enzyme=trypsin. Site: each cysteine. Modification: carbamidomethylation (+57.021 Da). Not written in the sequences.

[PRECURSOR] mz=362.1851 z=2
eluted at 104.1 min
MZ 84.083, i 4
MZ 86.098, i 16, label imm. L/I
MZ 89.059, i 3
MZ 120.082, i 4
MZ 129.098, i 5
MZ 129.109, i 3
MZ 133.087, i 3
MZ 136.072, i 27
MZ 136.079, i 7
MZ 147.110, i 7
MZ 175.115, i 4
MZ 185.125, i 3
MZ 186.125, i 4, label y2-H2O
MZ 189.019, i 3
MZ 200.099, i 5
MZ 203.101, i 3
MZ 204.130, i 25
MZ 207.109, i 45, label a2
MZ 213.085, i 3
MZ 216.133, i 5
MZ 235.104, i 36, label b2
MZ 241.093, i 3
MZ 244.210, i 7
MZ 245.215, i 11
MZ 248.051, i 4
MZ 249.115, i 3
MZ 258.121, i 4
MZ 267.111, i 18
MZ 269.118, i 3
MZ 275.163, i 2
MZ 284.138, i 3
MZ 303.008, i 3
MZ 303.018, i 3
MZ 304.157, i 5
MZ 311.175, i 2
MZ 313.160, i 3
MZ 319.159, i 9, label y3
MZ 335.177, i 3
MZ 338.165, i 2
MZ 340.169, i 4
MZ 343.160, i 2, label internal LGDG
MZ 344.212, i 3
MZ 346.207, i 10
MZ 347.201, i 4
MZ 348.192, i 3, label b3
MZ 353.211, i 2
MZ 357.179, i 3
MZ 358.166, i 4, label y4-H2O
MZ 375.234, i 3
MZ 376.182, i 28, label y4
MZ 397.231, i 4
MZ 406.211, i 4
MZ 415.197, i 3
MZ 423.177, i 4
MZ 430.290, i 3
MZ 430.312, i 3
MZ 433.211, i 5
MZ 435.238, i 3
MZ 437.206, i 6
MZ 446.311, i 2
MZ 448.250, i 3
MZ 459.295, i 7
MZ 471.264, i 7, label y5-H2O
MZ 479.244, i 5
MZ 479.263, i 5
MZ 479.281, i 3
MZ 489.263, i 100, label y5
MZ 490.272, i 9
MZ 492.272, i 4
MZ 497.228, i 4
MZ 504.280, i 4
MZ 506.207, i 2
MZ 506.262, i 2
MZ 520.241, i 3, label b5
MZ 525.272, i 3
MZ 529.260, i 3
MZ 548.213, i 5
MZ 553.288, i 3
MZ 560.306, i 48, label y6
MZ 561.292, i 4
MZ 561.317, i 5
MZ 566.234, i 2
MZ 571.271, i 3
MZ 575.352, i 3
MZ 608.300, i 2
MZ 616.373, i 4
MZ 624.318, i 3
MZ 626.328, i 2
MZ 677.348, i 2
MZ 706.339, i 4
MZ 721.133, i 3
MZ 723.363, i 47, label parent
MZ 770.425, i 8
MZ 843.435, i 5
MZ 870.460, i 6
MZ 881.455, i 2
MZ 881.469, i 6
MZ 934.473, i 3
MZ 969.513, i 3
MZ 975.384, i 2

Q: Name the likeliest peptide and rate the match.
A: YALGDGK (high)

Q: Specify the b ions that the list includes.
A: b2, b3 and b5.

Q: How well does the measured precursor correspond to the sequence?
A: We calculate m/z 362.1872, so the error is -5.9 ppm.

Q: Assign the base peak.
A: Peak at m/z 489.263, assigned y5: the last 5 residues (LGDGK), charge 1+.

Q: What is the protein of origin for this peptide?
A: site-specific DNA-methyltransferase (adenine-specific) (BB406_00170, A0AAE5P0I7, Helicobacter pylori), residues 351 to 357 (shared; other genes: 19).